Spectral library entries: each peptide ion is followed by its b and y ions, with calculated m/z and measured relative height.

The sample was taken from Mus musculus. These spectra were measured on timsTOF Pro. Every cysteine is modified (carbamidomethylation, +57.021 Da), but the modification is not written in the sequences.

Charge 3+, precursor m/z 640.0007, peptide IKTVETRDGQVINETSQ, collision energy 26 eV
335.156 14 <y(3)>
343.234 23 <b(3)>
464.199 15 <y(4)>
472.264 13 <b(8)++>
564.804 24 <b(10)++>
571.345 4 <b(5)>
578.242 21 <y(5)>
614.338 29 <b(11)++>
670.880 57 <b(12)++>
672.393 16 <b(6)>
691.326 23 <y(6)>
727.902 30 <b(13)++>
738.850 13 <y(13)++>
790.394 19 <y(7)>
792.423 49 <b(14)++>
828.494 10 <b(7)>
838.908 22 <y(15)++>
842.947 100 <b(15)++>
886.463 51 <b(16)++>
902.955 17 <y(16)++>
943.521 15 <b(8)>
975.474 10 <y(9)>

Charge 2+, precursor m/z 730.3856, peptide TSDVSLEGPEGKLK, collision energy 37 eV
403.182 92 <b(4)>
445.313 38 <y(4)>
490.214 32 <b(5)>
671.409 100 <y(6)>
728.430 23 <y(7)>
732.341 53 <b(7)>
857.473 30 <y(8)>
970.557 100 <y(9)>
1057.589 60 <y(10)>

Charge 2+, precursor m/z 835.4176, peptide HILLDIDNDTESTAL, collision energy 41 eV
391.219 88 <y(4)>
477.318 60 <b(4)>
520.261 63 <y(5)>
592.345 65 <b(5)>
705.429 36 <b(6)>
820.456 57 <b(7)>
934.499 39 <b(8)>
1049.526 100 <b(9)>

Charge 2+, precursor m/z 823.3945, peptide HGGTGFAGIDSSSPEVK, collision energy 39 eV
472.277 58 <y(4)>
557.247 100 <b(6)>
559.309 59 <y(5)>
628.284 32 <b(7)>
685.305 54 <b(8)>
733.373 38 <y(7)>
798.389 9 <b(9)>
913.416 24 <b(10)>
1000.448 11 <b(11)>
1018.505 41 <y(10)>
1089.542 16 <y(11)>

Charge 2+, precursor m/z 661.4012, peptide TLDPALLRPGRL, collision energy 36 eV
330.166 100 <b(3)>
345.224 10 <y(3)>
442.277 43 <y(4)>
498.256 68 <b(5)>
598.378 44 <y(5)>
611.340 47 <b(6)>
724.424 52 <b(7)>
824.547 34 <y(7)>
880.525 49 <b(8)>
895.584 48 <y(8)>
992.636 22 <y(9)>

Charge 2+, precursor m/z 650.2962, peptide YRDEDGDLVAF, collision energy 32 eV
320.172 48 <b(2)>
336.192 15 <y(3)>
435.199 41 <b(3)>
564.241 42 <b(4)>
621.324 49 <y(6)>
679.268 43 <b(5)>
736.290 65 <b(6)>
851.317 100 <b(7)>
964.401 95 <b(8)>
1063.469 44 <b(9)>

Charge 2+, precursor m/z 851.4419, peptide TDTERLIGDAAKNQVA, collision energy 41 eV
317.182 72 <y(3)>
431.225 100 <y(4)>
559.320 55 <y(5)>
603.273 36 <b(5)>
630.357 62 <y(6)>
701.394 91 <y(7)>
716.357 71 <b(6)>
816.421 30 <y(8)>
829.441 81 <b(7)>
873.442 47 <y(9)>
886.463 52 <b(8)>
1001.490 46 <b(9)>
1072.527 67 <b(10)>

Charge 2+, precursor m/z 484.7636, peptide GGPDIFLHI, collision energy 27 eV
327.130 100 <b(4)>
382.245 37 <y(3)>
440.214 79 <b(5)>
529.313 63 <y(4)>
642.397 82 <y(5)>
757.424 23 <y(6)>
854.477 61 <y(7)>

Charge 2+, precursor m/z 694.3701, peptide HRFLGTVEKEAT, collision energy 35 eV
448.240 23 <y(4)>
554.320 78 <b(4)>
577.283 50 <y(5)>
611.341 20 <b(5)>
712.389 31 <b(6)>
811.457 100 <b(7)>
834.420 88 <y(8)>
940.500 59 <b(8)>
1068.595 43 <b(9)>

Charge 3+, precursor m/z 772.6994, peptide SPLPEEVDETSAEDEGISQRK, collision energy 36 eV
298.176 59 <b(3)>
409.230 100 <y(7)++>
431.272 9 <y(3)>
518.305 32 <y(4)>
524.271 91 <b(5)>
531.265 96 <y(9)++>
566.783 92 <y(10)++>
688.410 23 <y(6)>
752.383 26 <b(7)>
817.453 22 <y(7)>
832.392 45 <y(15)++>
896.913 59 <y(16)++>
932.480 51 <y(8)>
961.435 56 <y(17)++>
996.452 22 <b(9)>
1009.961 50 <y(18)++>
1061.522 22 <y(9)>
1085.493 83 <b(20)++>

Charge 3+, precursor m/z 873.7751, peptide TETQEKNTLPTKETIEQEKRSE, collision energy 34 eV
332.145 45 <b(3)>
391.194 64 <y(3)>
460.204 25 <b(4)>
466.720 40 <b(8)++>
519.289 83 <y(4)>
560.286 36 <y(9)++>
589.246 65 <b(5)>
624.807 41 <y(10)++>
648.331 8 <y(5)>
686.359 29 <b(12)++>
688.854 52 <y(11)++>
717.341 36 <b(6)>
739.378 56 <y(12)++>
750.881 86 <b(13)++>
776.390 39 <y(6)>
787.905 65 <y(13)++>
801.404 100 <b(14)++>
831.384 33 <b(7)>
844.447 50 <y(14)++>
857.947 72 <b(15)++>
894.971 31 <y(15)++>
905.432 40 <y(7)>
922.468 53 <b(16)++>
932.432 30 <b(8)>
951.992 48 <y(16)++>
986.497 25 <b(17)++>
1016.039 79 <y(17)++>
1018.516 81 <y(8)>
1045.516 17 <b(9)>
1051.018 69 <b(18)++>

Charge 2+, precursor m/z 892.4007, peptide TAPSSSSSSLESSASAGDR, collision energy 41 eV
347.167 100 <y(3)>
418.204 43 <y(4)>
505.237 38 <y(5)>
531.241 38 <b(6)>
576.274 52 <y(6)>
618.273 46 <b(7)>
663.306 86 <y(7)>
705.305 66 <b(8)>
750.338 56 <y(8)>
792.337 80 <b(9)>
879.380 51 <y(9)>
905.421 76 <b(10)>
992.464 43 <y(10)>
1079.496 21 <y(11)>